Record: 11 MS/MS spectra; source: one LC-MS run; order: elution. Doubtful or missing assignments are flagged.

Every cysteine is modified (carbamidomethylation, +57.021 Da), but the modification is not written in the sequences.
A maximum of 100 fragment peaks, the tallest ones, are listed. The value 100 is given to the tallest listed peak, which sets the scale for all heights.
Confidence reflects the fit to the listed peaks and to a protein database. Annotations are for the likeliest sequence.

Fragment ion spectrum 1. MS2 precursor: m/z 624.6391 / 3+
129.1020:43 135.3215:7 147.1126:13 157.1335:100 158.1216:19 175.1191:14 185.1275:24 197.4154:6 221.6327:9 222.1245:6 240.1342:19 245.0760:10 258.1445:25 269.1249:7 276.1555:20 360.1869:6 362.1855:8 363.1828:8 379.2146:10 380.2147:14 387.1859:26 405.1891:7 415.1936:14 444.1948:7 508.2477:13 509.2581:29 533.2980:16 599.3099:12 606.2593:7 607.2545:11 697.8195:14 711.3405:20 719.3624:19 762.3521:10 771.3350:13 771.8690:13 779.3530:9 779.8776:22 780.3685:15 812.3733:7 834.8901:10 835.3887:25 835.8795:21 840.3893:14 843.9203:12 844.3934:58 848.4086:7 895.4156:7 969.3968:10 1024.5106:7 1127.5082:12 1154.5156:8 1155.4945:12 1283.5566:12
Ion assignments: 129.1020 (y1-H2O); 147.1126 (y1); 157.1335 (a2); 185.1275 (b2); 258.1445 (y2-H2O); 276.1555 (y2); 360.1869 (y6++); 387.1859 (y3-H2O); 415.1936 (internal-EER); 533.2980 (y4); 599.3099 (b5); 719.3624 (y6); 779.8776 (y13++); 835.3887 (y14-H2O++); 835.8795 (y14-NH3++); 844.3934 (y14++); 848.4086 (y7); 1024.5106 (b9)
Best candidate: ALEERPAQEEGQ(+0.98)KEEK (98%)

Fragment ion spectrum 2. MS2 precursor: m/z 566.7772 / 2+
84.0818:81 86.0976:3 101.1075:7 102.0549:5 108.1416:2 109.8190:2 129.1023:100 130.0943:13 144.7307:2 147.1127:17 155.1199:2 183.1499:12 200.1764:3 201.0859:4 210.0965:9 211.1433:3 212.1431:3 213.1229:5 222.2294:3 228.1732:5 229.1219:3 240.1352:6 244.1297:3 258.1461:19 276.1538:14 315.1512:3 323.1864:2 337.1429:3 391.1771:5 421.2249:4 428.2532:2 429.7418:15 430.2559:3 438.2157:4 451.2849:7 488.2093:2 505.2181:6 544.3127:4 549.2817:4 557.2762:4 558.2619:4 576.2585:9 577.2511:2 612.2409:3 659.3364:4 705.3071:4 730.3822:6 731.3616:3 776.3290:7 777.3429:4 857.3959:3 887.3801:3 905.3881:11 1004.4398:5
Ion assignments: 84.0818 (Imm-K-NH3); 101.1075 (a1); 102.0549 (Imm-E); 129.1023 (y1-H2O); 147.1127 (y1); 200.1764 (a2); 211.1433 (b2-NH3); 228.1732 (b2); 258.1461 (y2-H2O); 276.1538 (y2); 391.1771 (y3); 428.2532 (b4); 505.2181 (y4); 558.2619 (prec-NH3++); 576.2585 (y5); 705.3071 (y6); 776.3290 (y7); 857.3959 (b8); 887.3801 (y8-H2O); 905.3881 (y8); 1004.4398 (y9)
Best candidate: KVEAQ(+0.98)ANDEK (95%)

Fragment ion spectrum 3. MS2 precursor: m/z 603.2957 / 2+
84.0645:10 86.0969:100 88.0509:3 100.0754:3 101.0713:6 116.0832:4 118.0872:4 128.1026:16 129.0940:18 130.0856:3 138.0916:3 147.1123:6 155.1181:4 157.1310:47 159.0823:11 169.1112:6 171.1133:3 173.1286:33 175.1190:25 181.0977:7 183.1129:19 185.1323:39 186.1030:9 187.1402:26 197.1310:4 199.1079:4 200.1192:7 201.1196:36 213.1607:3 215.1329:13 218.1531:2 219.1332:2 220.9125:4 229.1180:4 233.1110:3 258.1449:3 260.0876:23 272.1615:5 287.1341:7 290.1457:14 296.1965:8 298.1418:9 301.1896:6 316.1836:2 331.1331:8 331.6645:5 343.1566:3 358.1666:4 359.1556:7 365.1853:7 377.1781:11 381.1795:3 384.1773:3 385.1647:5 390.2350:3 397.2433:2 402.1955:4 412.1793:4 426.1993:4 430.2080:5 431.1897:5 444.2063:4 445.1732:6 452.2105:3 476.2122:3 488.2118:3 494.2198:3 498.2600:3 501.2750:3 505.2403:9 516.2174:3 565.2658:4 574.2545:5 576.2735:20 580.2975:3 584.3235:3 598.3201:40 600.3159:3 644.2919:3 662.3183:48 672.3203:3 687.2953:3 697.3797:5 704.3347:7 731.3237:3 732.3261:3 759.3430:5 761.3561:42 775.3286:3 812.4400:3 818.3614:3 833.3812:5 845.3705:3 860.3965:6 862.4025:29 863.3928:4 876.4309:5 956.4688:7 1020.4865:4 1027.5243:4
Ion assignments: 86.0969 (Imm-L/I); 130.0856 (y1-NH3); 147.1123 (y1); 157.1310 (a2); 201.1196 (y2-NH3); 218.1531 (y2); 260.0876 (internal-SGD); 272.1615 (b3); 298.1418 (internal-PAE); 301.1896 (y3-CH4SO); 331.6645 (y6++); 359.1556 (internal-SGDV); 365.1853 (y3); 426.1993 (b5-H2O); 444.2063 (b5); 445.1732 (internal-PAEM(+15.99)); 476.2122 (y4-H2O); 494.2198 (y4); 565.2658 (y5); 598.3201 (y6-CH4SO); 662.3183 (y6); 956.4688 (y10-CH4SO); 1020.4865 (y10)
Best candidate: IASGDVPAEM(+15.99)AK at M+1 (90%) or IASGDVPAEMSK at M+1 (5%)
More than one sequence is compatible with the scan.

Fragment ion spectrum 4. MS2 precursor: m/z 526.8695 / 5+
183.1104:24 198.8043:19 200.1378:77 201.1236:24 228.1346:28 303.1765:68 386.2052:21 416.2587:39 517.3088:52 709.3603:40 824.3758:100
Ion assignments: 183.1104 (b2-H2O); 201.1236 (b2); 303.1765 (y2); 386.2052 (internal-EQK); 517.3088 (y4)
Best candidate: ISGYCVN(+0.98)TKYLTPEQKTELTQR (30%) or ISGYCVNTKYLTPEQKTELTQR at M+1 (10%) or ISGYCVNTKYLTPEQ(+0.98)KTELTQR (5%)
A deamidated peptide is hard to tell from a heavier isotope of the unmodified one.

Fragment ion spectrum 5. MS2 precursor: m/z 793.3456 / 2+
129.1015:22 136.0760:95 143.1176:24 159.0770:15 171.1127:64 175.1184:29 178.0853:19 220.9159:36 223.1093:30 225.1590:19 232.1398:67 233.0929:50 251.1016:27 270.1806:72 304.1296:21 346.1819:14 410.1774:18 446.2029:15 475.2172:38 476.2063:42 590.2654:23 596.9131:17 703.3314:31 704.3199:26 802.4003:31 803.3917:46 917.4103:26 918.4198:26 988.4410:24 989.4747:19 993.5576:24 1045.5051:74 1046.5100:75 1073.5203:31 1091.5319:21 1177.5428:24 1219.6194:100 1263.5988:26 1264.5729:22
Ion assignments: 136.0760 (Imm-Y); 175.1184 (y1); 223.1093 (a2); 232.1398 (y2); 233.0929 (b2-H2O); 251.1016 (b2); 304.1296 (b3-H2O); 476.2063 (y4); 704.3199 (y6); 803.3917 (y7); 918.4198 (y8)
Best candidate: YSASMGADVLDEN(+0.98)GR (75%)

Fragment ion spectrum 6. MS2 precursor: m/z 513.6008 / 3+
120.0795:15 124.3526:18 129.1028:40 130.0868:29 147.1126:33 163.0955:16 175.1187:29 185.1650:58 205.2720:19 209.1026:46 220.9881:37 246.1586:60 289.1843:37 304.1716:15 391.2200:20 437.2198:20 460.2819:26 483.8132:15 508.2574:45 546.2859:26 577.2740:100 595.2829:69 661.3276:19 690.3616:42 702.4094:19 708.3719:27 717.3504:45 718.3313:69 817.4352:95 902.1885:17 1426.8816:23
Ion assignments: 129.1028 (y1-H2O); 130.0868 (y1-NH3); 147.1126 (y1); 209.1026 (b2); 289.1843 (y3); 304.1716 (b3-H2O); 437.2198 (b4); 508.2574 (b5); 546.2859 (y6); 577.2740 (b6-H2O); 595.2829 (b6); 661.3276 (y7); 690.3616 (b7-H2O); 708.3719 (b7); 718.3313 (y8)
Best candidate: HALDASILGDAGQ(+0.98)AAK (90%)

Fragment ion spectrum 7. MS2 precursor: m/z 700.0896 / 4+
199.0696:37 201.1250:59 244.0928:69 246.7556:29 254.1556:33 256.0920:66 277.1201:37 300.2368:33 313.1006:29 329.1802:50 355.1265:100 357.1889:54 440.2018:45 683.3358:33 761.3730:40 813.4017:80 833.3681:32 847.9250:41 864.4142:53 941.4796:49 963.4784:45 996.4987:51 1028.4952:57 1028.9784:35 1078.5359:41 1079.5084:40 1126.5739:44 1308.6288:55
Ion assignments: 244.0928 (internal-GAD); 256.0920 (b3-H2O); 813.4017 (y6); 941.4796 (y7); 1078.5359 (y8); 1308.6288 (y10)
Best candidate: GSEGADLISM(+15.99)KGDVITEHQFYEQVK (35%)

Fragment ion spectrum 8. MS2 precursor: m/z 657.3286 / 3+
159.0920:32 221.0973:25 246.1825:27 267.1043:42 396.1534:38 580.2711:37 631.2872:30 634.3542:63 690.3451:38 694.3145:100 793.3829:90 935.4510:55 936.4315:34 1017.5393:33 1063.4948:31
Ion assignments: 159.0920 (Imm-W); 246.1825 (y2); 267.1043 (b2); 396.1534 (b3); 580.2711 (b5); 690.3451 (y5); 694.3145 (b6); 793.3829 (b7); 935.4510 (y8); 1063.4948 (y9)
Best candidate: EHELANVLQSSAWEEVK at M+1 (98%)

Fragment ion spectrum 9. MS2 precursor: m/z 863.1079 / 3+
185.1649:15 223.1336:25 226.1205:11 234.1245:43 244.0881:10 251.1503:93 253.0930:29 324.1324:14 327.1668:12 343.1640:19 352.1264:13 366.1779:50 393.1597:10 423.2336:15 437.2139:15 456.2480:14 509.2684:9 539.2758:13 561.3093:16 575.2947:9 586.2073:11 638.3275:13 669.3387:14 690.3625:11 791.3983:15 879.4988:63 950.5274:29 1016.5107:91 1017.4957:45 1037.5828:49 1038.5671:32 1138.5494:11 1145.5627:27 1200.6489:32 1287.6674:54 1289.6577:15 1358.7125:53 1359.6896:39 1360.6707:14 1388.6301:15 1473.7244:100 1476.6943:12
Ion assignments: 366.1779 (internal-IHD); 423.2336 (y3); 437.2139 (internal-IHDA); 879.4988 (y7); 950.5274 (y8); 1037.5828 (y9); 1200.6489 (y10); 1287.6674 (y11); 1358.7125 (y12); 1473.7244 (y13)
Best candidate: YTLEEARIHDASYSAPIFVTFR at M+1 (90%) or VLDGAVTVLDSQSGVEPQTETVWR at M+1 (5%)
More than one sequence is compatible with the scan.

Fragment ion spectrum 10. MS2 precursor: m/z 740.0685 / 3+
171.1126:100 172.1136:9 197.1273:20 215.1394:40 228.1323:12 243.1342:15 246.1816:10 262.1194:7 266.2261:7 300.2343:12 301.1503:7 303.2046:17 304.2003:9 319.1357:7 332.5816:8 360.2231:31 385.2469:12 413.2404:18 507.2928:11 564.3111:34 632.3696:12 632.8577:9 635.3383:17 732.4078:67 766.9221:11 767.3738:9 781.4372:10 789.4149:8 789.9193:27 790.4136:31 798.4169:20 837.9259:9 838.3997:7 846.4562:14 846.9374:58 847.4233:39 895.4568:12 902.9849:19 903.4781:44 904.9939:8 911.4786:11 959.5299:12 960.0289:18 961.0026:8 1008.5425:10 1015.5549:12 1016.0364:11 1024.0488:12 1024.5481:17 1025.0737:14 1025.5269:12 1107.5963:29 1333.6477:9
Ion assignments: 171.1126 (b2); 172.1136 (b2 M+1); 197.1273 (internal-PV); 215.1394 (internal-EI-CO); 243.1342 (internal-EI); 246.1816 (y2); 262.1194 (internal-GFG); 303.2046 (y3); 360.2231 (y4); 385.2469 (a4); 413.2404 (b4); 507.2928 (y5); 564.3111 (y6); 632.3696 (y12++); 732.4078 (y14++); 789.9193 (y15++); 798.4169 (y8); 837.9259 (y16-H2O++); 846.9374 (y16++); 903.4781 (y17++); 960.0289 (y18++); 1015.5549 (y19-H2O++); 1016.0364 (y19-NH3++); 1024.5481 (y19++)
Best candidate: AVEILNN(+0.98)AERPVIYAGFGGVK (90%) or AVEILN(+0.98)NAERPVIYAGFGGVK (5%)
The doubt is over which residue is modified.

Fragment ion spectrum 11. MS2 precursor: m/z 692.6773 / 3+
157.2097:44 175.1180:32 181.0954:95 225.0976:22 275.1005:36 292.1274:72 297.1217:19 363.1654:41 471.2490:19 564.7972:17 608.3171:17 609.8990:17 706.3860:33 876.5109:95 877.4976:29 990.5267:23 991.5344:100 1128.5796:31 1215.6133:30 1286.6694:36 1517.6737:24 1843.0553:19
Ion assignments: 175.1180 (y1); 225.0976 (internal-SH); 275.1005 (b2-NH3); 292.1274 (b2); 363.1654 (b3); 471.2490 (y4-NH3); 564.7972 (y10++); 608.3171 (y11++); 706.3860 (y6); 876.5109 (y8); 991.5344 (y9); 1128.5796 (y10); 1215.6133 (y11); 1286.6694 (y12); 1517.6737 (b14)
Best candidate: YQAIENAASHN(+0.98)GIFAALER (95%)

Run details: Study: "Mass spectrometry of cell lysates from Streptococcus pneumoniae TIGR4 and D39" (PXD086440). Species listed for the study: Streptococcus pneumoniae TIGR4 and Streptococcus pneumoniae D39. Sample details: strain: TIGR4; genotype: wild type; material: cell lysate; extract: size-exclusion fractions 4-5, >10 kDa, SDS-PAGE band. Digested with trypsin. Note that the instrument was Q Exactive HF.